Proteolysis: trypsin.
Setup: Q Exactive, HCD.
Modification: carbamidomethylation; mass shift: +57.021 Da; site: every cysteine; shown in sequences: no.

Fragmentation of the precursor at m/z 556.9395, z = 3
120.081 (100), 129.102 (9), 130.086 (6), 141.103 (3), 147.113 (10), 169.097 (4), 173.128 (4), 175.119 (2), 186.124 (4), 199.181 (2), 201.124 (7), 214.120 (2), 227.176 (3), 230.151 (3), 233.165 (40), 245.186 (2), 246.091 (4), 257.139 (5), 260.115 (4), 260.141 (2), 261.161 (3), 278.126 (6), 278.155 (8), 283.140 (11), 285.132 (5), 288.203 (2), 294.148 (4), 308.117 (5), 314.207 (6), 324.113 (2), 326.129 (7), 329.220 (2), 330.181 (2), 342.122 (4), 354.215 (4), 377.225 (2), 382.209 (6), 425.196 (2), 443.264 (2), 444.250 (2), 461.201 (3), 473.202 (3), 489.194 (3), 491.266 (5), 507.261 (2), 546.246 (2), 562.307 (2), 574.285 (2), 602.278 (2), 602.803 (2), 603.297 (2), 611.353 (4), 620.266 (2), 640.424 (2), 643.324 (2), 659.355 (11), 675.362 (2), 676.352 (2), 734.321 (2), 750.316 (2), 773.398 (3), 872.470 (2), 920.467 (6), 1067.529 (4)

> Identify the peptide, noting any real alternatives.
FIGM[Oxidation]HFFNPANVMK
Probability correct: 99%

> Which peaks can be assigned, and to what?
- 120.08: immonium F
- 129.10: y1-H2O
- 130.09: y1-NH3
- 141.10: int. PA-CO
- 147.11: y1
- 169.10: int. PA
- 186.12: int. NV-CO
- 214.12: int. NV
- 233.17: a2
- 260.14: y2-H2O
- 261.16: b2
- 278.16: y2
- 283.14: int. NPA
- 330.18: y6^2+
- 342.12: int. GM[Oxidation]H
- 377.23: y3
- 382.21: int. PANV
- 489.19: int. GM[Oxidation]HF
- 491.27: y4
- 546.25: int. HFFN
- 562.31: y5
- 574.29: a5
- 602.28: b5
- 602.80: y10^2+
- 659.36: y6
- 773.40: y7
- 920.47: y8
- 1067.53: y9